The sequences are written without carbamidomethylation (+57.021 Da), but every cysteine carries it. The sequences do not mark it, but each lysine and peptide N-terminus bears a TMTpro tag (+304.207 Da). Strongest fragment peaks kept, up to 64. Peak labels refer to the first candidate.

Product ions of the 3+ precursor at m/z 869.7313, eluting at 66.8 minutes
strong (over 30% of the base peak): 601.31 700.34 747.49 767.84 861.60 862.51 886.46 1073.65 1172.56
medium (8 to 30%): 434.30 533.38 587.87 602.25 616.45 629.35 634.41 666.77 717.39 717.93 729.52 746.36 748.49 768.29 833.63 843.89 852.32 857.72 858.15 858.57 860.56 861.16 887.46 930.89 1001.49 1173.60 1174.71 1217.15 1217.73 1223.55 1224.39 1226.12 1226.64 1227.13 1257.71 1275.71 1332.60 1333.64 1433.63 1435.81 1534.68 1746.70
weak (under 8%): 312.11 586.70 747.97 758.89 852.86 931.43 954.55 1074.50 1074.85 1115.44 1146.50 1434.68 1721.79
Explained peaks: y2 = 312.11, y4 = 601.31, y5 = 700.34, y6 = 886.46, y7 = 1001.49, y8 = 1115.44, y9 = 1172.56, y9++ = 586.70, y10 = 1332.60, y10++ = 666.77, y11 = 1433.63, y11++ = 717.39, y12 = 1534.68, y12++ = 767.84, y14 = 1746.70, y15++ = 930.89, b1 = 434.30, b2 = 533.38, b3 = 634.41, b4 = 747.49, b7 = 1073.65, b8 = 1174.71, b8++ = 587.87, b9 = 1275.71, b10 = 1435.81, b13 = 1721.79, b14++ = 954.55, b18++ = 1217.15, y12-H2O++ = 758.89, b3-H2O = 616.45, b4-H2O = 729.52, b9-H2O = 1257.71, b9-H2O++ = 629.35, b5 or b13++ = 861.60, y4 iso1 = 602.25, y6 iso1 = 887.46, b7 iso1 = 1074.50, y9 iso1 = 1173.60, y10 iso1 = 1333.64, y11 iso1 = 1434.68
Potential peptides:
1. EVTINPDTTCGNDWVCEHR (almost certain, 99%)
Theoretical neutral mass: 2606.1814 Da; Precursor mass error: -3.6 ppm; Backbone bonds with an ion: 16 of 18; Measured neutral mass: 2606.172 Da; Stretches of unproven order: P6-D7, C16-E17

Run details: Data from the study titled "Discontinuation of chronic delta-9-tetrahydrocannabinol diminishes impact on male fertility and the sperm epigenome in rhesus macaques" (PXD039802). This one is from Macaca mulatta. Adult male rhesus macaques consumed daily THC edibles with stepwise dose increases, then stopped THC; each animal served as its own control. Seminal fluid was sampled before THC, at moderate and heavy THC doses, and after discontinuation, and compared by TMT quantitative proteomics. Sample details: run type: fraction series; material: seminal fluid; mixed conditions: pre-THC, moderate THC, heavy THC and post-discontinuation samples plus pooled reference. Peptides were generated by digestion with trypsin. What were the spectra measured on? Orbitrap Fusion. Expect fragment mass errors of up to 0.5 m/z.